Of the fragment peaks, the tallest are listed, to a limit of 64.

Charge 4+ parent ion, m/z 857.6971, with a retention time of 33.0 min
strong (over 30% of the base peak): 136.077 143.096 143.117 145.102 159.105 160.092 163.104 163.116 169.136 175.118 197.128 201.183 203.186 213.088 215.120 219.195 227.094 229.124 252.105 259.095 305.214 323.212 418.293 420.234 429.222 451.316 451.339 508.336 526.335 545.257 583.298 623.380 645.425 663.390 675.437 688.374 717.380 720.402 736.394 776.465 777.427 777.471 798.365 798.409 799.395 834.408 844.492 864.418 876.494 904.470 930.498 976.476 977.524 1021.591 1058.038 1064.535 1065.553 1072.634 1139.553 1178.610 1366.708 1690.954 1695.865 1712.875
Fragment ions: 451.316 = y1 +K(itraq8), 508.336 = y2 +G, 720.402 = y4 +PD, 777.427 = y5 +G, 876.494 = y6 +V, 1072.634 = y8 +PV, 420.234 = b1 +(itraq8)-D, 583.298 = b2 +Y, 798.409 = b4 +TN, 1139.553 = b7 +PML, 1058.038 = b17 2+, 1178.610 = b19 2+ +LQ, 136.077 = imm. Y
Assignment: (itraq8)-DYTNPMLPVNHTAIDGALQPVVGPDGK(itraq8) (fairly confident)
Molecular formula: C138[13C]14H243N39[15N]2O46S
Monoisotopic mass: 3426.8067 Da
Matched intensity: 26%
Bond coverage: 11 of 26
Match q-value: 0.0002
Observed mass: 3426.759 Da
Residues the ladder does not order: T3-N4, P5-L7, P8-A17, L18-Q19, P20-V21, P24-D25

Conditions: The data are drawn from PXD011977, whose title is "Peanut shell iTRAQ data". The material is from Arachis hypogaea. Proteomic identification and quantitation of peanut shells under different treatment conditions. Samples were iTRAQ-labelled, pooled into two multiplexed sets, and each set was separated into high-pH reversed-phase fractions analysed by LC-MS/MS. The sample: run type: fraction series; material: shell; extract: high-pH reversed-phase peptide fraction; itraq channels: mixed treatment conditions. Digestion enzyme: trypsin. Which instrument? TripleTOF 5600.